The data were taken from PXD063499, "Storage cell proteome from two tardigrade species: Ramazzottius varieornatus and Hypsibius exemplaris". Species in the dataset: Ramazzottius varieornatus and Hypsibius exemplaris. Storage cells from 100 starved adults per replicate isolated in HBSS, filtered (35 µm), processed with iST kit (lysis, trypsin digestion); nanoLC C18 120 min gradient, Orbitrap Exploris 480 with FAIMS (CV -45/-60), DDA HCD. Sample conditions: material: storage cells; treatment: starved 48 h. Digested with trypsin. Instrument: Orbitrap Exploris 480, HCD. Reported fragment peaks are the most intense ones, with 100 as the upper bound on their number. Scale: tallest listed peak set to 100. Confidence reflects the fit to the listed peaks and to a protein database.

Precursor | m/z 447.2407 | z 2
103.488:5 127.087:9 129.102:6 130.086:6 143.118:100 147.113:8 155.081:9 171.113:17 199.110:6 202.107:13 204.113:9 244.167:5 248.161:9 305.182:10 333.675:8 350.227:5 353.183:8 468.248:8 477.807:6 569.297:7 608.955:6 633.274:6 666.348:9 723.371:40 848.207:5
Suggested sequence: GIGPTYASK
Est. probability: 99%
Mods: none | Calculated mass: 892.4654 Da | Precursor error: +1.6 ppm | Matched intensity: 78% | Backbone bonds with an ion: 6 of 8 | Stretches of unproven order: G1-I2, A7-S8
Matched peaks:
143.118  a2
723.371  y7
171.113  b2
305.182  y3
666.348  y6
155.081  GP internal
127.087  GP-CO internal
353.183  y7-H2O++
147.113  y1
468.248  y4
333.675  y6++
569.297  y5
129.102  y1-H2O
199.110  PT internal
130.086  y1-NH3